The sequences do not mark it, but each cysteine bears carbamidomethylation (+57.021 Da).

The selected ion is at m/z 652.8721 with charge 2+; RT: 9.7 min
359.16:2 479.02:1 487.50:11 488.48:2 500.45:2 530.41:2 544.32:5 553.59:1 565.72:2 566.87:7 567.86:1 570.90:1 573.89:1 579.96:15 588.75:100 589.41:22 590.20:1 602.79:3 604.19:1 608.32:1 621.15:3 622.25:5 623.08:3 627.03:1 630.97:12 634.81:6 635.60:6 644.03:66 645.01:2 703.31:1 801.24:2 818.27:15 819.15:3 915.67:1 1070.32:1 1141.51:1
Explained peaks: 487.50 y4 | 488.48 y4 iso1 | 579.96 b11 2+ | 644.03 p-H2O 2+ | 818.27 b8 | 819.15 b8 iso1
Ranking:
* TGSLSRTDRIAK 0.99
Mods: none | Molecular formula: C53H97N19O19 | Calculated monoisotopic mass: 1303.7208 Da | Precursor error: +6.8 ppm | Cleavages seen: 2 of 11 | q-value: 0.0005 | Source protein: Enolase (eno, A0A2T5IN80) | Organism: Trichococcus patagoniensis | Neutral mass: 1303.730 Da | Stretches of unproven order: T1-D8, R9-A11

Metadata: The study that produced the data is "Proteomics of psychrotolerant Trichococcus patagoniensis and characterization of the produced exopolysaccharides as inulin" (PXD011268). Source organism: Trichococcus patagoniensis. Sample conditions: strain: DSM 18806T; material: cells; treatment: growth at 0 °C; extract: French press lysate, in-gel tryptic digest; fraction: gel slice c. Proteolytic enzyme: trypsin. Spectra were acquired by CID fragmentation; the instrument was LTQ Orbitrap. Fragments were measured at unit resolution, so match them within 0.5 m/z.